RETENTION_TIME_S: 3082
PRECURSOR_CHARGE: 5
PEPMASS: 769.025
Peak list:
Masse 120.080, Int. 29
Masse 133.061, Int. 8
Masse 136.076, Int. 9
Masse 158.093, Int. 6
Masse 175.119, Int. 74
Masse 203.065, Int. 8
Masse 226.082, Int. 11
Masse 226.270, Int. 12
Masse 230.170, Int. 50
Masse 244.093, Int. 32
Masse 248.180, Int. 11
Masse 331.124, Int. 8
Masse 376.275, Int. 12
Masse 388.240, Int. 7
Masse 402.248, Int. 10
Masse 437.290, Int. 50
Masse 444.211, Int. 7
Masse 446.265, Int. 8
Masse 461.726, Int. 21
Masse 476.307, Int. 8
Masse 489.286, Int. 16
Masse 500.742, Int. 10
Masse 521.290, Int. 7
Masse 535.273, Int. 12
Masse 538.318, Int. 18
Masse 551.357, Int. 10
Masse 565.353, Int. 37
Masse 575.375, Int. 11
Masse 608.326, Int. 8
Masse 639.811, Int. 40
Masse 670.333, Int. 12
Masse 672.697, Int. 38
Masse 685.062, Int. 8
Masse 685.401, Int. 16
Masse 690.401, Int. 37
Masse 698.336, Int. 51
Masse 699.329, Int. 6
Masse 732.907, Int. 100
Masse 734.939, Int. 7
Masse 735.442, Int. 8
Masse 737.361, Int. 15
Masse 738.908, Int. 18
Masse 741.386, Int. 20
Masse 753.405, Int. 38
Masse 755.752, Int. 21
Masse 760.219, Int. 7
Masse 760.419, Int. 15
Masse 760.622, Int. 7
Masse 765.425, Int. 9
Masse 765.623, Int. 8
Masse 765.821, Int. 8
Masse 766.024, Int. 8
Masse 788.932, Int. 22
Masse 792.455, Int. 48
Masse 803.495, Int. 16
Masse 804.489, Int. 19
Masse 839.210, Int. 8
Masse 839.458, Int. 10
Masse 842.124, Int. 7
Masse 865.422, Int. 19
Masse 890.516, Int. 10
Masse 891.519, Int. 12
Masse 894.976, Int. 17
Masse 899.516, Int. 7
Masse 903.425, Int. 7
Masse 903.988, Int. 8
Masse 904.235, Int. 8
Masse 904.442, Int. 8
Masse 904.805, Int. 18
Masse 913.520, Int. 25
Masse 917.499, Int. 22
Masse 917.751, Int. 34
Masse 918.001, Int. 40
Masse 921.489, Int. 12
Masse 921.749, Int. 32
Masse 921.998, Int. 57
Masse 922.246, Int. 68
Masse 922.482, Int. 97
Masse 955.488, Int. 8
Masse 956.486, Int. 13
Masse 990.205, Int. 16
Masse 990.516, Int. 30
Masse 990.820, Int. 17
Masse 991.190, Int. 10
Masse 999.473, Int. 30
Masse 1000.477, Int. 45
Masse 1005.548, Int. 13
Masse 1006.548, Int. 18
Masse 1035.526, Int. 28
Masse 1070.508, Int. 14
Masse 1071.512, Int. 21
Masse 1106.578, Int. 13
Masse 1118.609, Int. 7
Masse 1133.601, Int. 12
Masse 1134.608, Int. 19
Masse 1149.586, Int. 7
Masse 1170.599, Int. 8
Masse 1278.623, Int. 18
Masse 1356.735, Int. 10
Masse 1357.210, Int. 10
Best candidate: [TMT6plex]-GTTPVSK[TMT6plex]PLEDIEARPDMQLESDLK[TMT6plex]LDR
P(correct): 90%
Calculated mass: 3840.0911 Da
Matched intensity: 28%
Cleavages seen: 13 of 27
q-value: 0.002
From protein: Supervillin (SVIL, O95425)
Position in protein: 1242-1269
Observed mass: 3840.089 Da
Residues the ladder does not order: G1-T2, P4-V5, S6-K7, P8-E10, I12-E13, A14-R15, P16-D17, M18-Q19, L20-E21, S22-D23, L24-D27
Explained peaks:
158.093	y1-NH3
175.119	y1
230.170	cleaved tag
388.240	b2
437.290	y5++
489.286	b3
538.318	y7++
565.353	b7++
672.697	y15+++
685.062	b15+++
685.401	b5
734.939	b10++
735.442	b10++ iso1
753.405	y17+++
755.752	b17+++
765.425	p-H2O^5
765.623	p-NH3^5
765.821	p-NH3^5 iso1
766.024	p-NH3^5 iso2
788.932	y11++
792.455	b11++
842.124	b19+++
894.976	y13++
904.805	y21+++
913.520	b13++

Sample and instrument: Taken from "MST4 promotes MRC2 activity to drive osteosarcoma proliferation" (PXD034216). Sampled organism(s): Homo sapiens. Conditions of this sample: strain: SaOS-2; material: osteosarcoma cells; tmt mix: MST4 overexpression and empty vector control, three replicates each. Protease for the digest: trypsin. Tandem mass spectra were obtained on Orbitrap Fusion by means of HCD fragmentation.